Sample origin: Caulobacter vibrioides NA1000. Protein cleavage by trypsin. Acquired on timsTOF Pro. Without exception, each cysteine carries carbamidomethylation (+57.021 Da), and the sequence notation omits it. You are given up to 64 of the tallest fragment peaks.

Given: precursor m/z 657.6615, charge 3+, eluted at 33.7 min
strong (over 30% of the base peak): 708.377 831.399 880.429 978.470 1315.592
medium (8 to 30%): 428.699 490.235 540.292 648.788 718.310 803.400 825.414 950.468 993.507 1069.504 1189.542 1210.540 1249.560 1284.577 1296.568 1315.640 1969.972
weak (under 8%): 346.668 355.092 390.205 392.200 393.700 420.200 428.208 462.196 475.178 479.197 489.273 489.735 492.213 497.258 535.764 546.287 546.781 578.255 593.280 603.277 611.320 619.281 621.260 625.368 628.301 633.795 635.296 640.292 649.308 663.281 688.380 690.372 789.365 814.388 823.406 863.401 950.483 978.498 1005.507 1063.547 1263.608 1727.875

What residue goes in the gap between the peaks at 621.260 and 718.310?
Delta = 97.050; match: proline (P) (residue mass 97.053).

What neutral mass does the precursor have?
Evaluating 3 × (m/z − 1.00728) gives 1969.963 Da.

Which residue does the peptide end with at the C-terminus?
K (lysine).

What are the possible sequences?
N(deam)GYREPLFLGDPANHAAK [95%]

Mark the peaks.
y5 540.292; y6 +A 611.320; y7 +P 708.377; y8 +D 823.406; y9 +G 880.429; y10 +L 993.507; y10²⁺ 497.258; b4 492.213; b5 +E 621.260; b6 +P 718.310; b7 +L 831.399; b8 +F 978.470; b8²⁺ 489.735; b9²⁺ +L 546.287; b11 +GD 1263.608; y9-NH3 863.401; b7-NH3 814.388; a7 803.400; a8 950.468; internal PANH 420.200

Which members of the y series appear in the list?
y5, y6, y7, y8, y9 and y10.

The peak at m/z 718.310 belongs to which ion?
m/z 718.310 is identified as b6, representing the first 6 residues (NGYREP), charge 1+.

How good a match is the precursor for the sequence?
The computed m/z is 657.6622; the error is therefore -1.0 ppm.